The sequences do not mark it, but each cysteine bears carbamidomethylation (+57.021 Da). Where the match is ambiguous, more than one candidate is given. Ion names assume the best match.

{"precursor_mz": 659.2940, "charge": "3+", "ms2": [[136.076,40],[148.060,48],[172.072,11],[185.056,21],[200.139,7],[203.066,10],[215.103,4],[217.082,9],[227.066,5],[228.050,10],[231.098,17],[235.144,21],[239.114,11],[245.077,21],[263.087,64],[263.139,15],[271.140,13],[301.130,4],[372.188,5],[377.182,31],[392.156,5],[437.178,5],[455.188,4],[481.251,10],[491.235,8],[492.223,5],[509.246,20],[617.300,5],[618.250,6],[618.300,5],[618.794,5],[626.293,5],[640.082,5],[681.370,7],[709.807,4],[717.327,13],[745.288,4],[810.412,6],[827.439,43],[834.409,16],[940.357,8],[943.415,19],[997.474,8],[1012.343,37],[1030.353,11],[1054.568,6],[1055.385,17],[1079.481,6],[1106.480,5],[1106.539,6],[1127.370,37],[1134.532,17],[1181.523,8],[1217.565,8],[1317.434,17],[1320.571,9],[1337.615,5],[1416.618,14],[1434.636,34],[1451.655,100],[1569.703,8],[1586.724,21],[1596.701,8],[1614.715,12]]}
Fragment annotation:
ion	m/z
y(1)	148.060
y(2)	263.087
b(2)	172.072
b(3)	271.140
b(4)	372.188
b(5)	509.246
b(8)	834.409
b(9)	997.474
b(10)	1134.532
b(13)	1451.655
b(14)	1614.715
y(2)-H2O	245.077
b(5)-H2O	491.235
b(5)-NH3	492.223
b(11)-H2O	1217.565
b(13)-NH3	1434.636
b(13)-H2O^2	717.327
b(14)-H2O	1596.701
a(5)	481.251
a(10)	1106.539
a(14)	1586.724
int. VD	215.103
int. TD	217.082
int. YV-CO	235.144
int. TH	239.114
int. YV	263.139
int. YH	301.130
int. HTTD	455.188
int. PIDYH	626.293
imm. Y	136.076
Best hit: NGVTHPIDYHTTDYVDE - 99%
Modifications: none
Chemical formula: C86H122N22O32
Monoisotopic mass: 1974.8595 Da
Mass error: +0.3 ppm
Backbone bonds with an ion: 11 of 16
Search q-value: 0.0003
Source protein: Synaptic vesicle membrane protein VAT-1 homolog (VAT1, Q99536)
Location: 232-248
Order taken from the database: N1-G2, P6-D8, T11-D13

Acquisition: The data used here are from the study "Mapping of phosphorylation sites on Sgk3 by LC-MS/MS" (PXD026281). organism=Homo sapiens. Sample conditions: strain: HEK 293T cells (expression host); material: purified recombinant Sgk3 protein; extract: GluC digest. Proteins were digested with Glu-C. Measurements were performed with Q Exactive as the instrument. The software merged each recognised isotope cluster into one peak at charge 1.